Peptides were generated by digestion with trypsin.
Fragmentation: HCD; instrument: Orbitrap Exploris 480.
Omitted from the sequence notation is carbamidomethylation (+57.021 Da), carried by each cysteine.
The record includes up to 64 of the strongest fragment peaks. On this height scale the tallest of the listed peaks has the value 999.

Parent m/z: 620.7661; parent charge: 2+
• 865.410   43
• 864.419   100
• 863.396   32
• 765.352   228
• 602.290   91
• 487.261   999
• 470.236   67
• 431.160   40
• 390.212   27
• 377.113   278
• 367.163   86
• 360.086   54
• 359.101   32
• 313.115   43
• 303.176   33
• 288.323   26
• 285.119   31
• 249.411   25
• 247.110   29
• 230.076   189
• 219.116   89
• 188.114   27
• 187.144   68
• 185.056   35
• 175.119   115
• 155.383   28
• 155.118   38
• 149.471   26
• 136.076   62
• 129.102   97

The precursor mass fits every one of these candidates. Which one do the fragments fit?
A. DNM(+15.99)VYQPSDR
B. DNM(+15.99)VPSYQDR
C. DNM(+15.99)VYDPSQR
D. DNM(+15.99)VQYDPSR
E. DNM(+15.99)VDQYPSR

C
Per candidate, the matched b and y ions number 6 for A, 5 for B, 9 for C, 5 for D and 5 for E.

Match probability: 0.99
Fragment ions: 175.12 -> y1, 303.18 -> y2, 390.21 -> y3, 487.26 -> y4, 602.29 -> y5, 765.35 -> y6, 864.42 -> y7, 230.08 -> b2, 377.11 -> b3, 470.24 -> y4-NH3, 313.12 -> b3-CH4SO, 359.10 -> b3-H2O, 360.09 -> b3-NH3, 219.12 -> int. M(+15.99)V-CO, 247.11 -> int. M(+15.99)V, 136.08 -> immonium Y